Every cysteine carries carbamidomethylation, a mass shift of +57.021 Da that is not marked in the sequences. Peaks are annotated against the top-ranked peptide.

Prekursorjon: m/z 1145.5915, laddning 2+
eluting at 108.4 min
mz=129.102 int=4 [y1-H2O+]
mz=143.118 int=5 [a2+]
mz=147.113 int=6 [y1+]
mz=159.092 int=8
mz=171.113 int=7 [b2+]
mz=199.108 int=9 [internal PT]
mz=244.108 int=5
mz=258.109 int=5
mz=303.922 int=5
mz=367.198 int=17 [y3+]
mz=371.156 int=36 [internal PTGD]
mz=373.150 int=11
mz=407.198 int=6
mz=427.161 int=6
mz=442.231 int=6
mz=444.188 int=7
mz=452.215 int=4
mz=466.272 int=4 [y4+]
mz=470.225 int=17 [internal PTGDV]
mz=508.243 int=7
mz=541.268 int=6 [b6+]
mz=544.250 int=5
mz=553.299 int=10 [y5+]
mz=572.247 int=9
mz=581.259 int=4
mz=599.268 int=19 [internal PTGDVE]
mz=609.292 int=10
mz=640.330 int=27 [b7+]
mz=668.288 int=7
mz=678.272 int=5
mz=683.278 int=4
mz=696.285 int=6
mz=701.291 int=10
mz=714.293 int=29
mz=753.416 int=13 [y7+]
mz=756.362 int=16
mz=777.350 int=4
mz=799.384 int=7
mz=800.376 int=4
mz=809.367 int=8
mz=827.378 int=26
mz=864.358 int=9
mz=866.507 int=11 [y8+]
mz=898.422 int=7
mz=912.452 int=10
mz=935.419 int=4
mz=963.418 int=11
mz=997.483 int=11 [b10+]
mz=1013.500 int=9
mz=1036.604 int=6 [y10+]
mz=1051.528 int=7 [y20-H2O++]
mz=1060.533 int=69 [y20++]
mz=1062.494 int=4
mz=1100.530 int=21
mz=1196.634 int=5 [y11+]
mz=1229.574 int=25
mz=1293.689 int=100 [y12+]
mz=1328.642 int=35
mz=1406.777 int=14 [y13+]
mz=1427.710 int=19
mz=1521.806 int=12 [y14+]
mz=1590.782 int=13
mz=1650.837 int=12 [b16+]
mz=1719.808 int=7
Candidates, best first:
1) AVPTGDVEDLPCGLLLSSVGYK 99%
Modifications: only the fixed ones | Elemental formula: C101H164N24O34S | Theoretical neutral mass: 2289.1562 Da | Precursor mass error: +5.3 ppm | Matched intensity: 52% | Bond coverage: 15 of 21 | Source protein: NADPH:adrenodoxin oxidoreductase, mitochondrial (Fdxr, Q61578) | Protein positions: 345-366 | Measured neutral mass: 2289.168 Da
Probable co-eluting peptide: WGEAGAEYVVESTGVFTTMEK/2 at m/z 1146.02, with 244.108 [b2+], 373.150 [b3+], 407.198 [y3+], 444.188 [b4+], 508.243 [y4+], 572.247 [b6+], 609.292 [y5+], 701.291 [b7+], 756.362 [y6+], 864.358 [b8+], 912.452 [y8+], 963.418 [b9+], 1013.500 [y9+], 1062.494 [b10+], 1100.530 [y10+], 1229.574 [y11+], 1328.642 [y12+], 1427.710 [y13+], 1590.782 [y14+], 1719.808 [y15+]

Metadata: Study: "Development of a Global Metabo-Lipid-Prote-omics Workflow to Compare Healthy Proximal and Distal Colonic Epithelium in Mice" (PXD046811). Origin (species): Mus musculus. Sample conditions: genotype: wild type; health: healthy. The enzyme used for digestion was trypsin. Acquisition: HCD on Q Exactive HF-X.